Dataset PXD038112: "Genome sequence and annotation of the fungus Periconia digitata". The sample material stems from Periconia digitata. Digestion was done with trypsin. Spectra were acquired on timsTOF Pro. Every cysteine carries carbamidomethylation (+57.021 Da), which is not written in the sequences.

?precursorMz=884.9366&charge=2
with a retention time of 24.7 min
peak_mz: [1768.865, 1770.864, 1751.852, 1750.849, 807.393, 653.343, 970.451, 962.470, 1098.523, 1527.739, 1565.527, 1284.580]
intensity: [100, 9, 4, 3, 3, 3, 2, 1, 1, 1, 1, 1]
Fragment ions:
- 807.393: y(7)
- 970.451: y(8) +Y
- 1098.523: y(9) +Q
- 962.470: b(8)
- 653.343: b(6)-18
- 1768.865: parent
Proposed sequence: ELIESVQYPVDHPDK - possible
Observed mass: 1767.859 Da